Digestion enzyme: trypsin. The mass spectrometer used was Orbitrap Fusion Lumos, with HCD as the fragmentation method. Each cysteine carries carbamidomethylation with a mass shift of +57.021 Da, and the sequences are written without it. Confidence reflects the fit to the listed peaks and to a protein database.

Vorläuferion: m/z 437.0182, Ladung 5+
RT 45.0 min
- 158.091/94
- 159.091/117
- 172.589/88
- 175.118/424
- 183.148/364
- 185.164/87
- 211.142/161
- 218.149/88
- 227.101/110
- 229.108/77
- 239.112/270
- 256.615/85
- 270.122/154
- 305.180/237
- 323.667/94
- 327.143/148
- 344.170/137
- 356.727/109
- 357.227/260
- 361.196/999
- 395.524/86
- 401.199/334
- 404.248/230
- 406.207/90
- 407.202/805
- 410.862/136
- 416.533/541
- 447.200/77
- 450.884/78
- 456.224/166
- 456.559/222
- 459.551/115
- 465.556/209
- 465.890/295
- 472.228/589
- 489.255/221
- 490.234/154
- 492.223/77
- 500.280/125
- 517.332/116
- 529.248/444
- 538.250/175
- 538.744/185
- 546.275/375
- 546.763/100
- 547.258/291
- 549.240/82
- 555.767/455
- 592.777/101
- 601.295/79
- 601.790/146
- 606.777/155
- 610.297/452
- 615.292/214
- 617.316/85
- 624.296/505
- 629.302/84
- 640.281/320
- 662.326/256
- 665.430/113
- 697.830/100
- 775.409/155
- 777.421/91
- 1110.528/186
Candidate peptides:
- HTAKPEFANNHFLQGQWR [0.99]
Theoretical neutral mass: 2180.0664 Da
Precursor mass error: -5.4 ppm
Share of listed intensity explained: 51%
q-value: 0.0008
Precursor neutral mass: 2180.055 Da
Peaks accounted for: {"158.091": "y1-17", "159.091": "immonium W", "172.589": "y2-17(2+)", "175.118": "y1", "227.101": "internal-PE", "239.112": "b2", "323.667": "b6-18(2+)", "344.170": "y2-17", "361.196": "y2", "406.207": "b7(2+)", "416.533": "b11(3+)", "465.556": "b12(3+)", "465.890": "b12(3+) isotope", "472.228": "y3-17", "489.255": "y3", "490.234": "b9-17(2+)", "529.248": "y4-17", "546.275": "y4", "546.763": "b10-18(2+)", "547.258": "b10-17(2+)", "555.767": "b10(2+)", "615.292": "b11-18(2+)", "624.296": "b11(2+)", "697.830": "b12(2+)", "1110.528": "b10"}